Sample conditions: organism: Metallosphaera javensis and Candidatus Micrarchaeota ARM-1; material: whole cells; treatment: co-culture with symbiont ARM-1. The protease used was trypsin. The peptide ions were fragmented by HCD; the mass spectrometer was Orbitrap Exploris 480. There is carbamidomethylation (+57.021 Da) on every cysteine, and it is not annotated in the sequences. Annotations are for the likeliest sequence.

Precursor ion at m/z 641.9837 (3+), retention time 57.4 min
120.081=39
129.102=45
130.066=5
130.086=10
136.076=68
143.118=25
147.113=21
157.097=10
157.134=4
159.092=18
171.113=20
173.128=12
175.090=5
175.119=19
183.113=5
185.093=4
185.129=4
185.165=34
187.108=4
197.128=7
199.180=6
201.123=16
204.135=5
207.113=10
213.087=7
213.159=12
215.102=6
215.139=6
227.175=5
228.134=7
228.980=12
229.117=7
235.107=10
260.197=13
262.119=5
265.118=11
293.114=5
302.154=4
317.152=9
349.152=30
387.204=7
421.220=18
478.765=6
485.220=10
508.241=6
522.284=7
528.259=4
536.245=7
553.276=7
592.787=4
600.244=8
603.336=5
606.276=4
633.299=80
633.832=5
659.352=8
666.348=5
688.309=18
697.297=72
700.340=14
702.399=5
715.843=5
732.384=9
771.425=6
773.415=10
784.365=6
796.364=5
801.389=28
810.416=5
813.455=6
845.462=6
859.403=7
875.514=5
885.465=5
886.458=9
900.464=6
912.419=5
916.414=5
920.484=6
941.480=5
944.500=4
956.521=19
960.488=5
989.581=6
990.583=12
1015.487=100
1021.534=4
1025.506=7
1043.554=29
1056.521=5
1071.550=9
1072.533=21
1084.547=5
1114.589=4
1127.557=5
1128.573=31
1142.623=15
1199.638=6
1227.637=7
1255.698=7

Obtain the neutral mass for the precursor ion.
With 1.00728 as the proton mass, (m/z − 1.00728) × 3 = 1922.929 Da.

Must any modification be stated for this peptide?
Yes, the peptide carries oxidation on M15.

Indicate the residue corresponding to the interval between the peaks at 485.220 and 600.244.
Taking the difference yields 115.024, in agreement with aspartate (D), residue mass 115.027.

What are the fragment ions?
a2 = 129.102, Imm-Y = 136.076, b2 = 157.097, y1 = 175.119, y5-CH4SO²⁺ = 317.152, y5²⁺ = 349.152, y3-CH4SO = 421.220, y3 = 485.220, b9²⁺ = 508.241, y4-CH4SO = 536.245, y9-H2O²⁺ = 553.276, y4 = 600.244, y5-CH4SO = 633.299, b6 = 688.309, y5 = 697.297, b7-NH3 = 784.365, y6 = 796.364, b7 = 801.389, b8 = 900.464, b9 = 1015.487, b10 = 1128.573, a11 = 1199.638, b11 = 1227.637

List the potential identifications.
GVMREDIVDLVPDYM[Oxidation]R (99%)

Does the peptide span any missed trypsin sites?
1, after R4.

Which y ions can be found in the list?
y1, y3, y4, y5 and y6.

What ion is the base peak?
The m/z 1015.487 peak is b9, meaning the first 9 residues (GVMREDIVD), charge 1+.